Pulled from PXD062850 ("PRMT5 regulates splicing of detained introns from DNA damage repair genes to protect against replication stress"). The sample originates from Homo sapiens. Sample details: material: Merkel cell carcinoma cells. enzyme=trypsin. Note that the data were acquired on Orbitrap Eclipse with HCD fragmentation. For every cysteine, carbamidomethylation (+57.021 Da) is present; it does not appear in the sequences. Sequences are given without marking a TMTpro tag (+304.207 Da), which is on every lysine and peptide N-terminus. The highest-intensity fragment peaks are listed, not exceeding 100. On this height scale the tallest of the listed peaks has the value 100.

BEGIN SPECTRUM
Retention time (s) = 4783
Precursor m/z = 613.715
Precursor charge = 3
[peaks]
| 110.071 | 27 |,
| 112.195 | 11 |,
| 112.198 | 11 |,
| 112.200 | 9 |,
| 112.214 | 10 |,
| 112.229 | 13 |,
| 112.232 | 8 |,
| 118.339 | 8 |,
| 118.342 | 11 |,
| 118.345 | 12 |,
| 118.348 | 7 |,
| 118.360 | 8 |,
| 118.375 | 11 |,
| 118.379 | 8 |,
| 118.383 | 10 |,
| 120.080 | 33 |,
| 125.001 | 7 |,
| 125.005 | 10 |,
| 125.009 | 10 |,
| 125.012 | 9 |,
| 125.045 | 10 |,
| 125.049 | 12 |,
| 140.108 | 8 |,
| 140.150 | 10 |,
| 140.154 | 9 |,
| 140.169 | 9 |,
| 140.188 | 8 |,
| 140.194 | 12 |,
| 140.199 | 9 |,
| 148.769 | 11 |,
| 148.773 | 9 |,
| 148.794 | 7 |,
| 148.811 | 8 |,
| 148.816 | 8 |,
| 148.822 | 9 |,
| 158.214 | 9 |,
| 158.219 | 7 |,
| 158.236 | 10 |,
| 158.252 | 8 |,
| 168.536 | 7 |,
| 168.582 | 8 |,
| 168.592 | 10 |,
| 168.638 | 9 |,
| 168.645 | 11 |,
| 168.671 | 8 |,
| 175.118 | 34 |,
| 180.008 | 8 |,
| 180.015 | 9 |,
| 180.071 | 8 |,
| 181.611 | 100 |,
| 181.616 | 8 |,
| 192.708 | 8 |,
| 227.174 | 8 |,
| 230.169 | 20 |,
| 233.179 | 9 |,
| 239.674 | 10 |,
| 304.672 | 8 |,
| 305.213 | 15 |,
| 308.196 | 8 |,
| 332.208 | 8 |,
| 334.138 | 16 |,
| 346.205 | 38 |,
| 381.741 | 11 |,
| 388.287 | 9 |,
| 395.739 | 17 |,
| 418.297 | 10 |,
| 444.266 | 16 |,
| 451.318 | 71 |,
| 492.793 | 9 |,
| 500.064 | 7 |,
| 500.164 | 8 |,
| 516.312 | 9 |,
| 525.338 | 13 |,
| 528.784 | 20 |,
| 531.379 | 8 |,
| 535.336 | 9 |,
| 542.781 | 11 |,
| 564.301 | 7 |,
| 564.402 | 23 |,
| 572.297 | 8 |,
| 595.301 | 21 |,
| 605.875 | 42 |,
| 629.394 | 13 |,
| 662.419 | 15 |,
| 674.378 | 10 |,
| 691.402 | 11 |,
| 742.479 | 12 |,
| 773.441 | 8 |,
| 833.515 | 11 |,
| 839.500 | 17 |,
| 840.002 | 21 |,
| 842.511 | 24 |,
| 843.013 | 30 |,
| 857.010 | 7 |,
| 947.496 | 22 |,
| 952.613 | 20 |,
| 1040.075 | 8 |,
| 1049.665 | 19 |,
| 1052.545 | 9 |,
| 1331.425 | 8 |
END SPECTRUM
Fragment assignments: 175.118 -> y1 +R, 516.312 -> y4 +ILD, 629.394 -> y5 +L, 742.479 -> y6 +L, 952.613 -> y8 +PL, 1049.665 -> y9 +P, 525.338 -> y9^2+, 691.402 -> b3 +RTE, 346.205 -> b3^2+, 395.739 -> b4^2+ +V, 444.266 -> b5^2+ +P, 492.793 -> b6^2+ +P, 605.875 -> b8^2+ +LL, 662.419 -> b9^2+ +L, 674.378 -> b3-NH3, 773.441 -> b4-NH3, 308.196 -> internal PPL, 305.213 -> whole tag
Plausible peptides:
1. RTEVPPLLLILDR (0.99)
Modifications: only the fixed ones
Molecular formula: C78[13C]7H148N20[15N]2O22
Calculated monoisotopic mass: 1838.1314 Da
Matched intensity: 23%
Precursor neutral mass: 1838.123 Da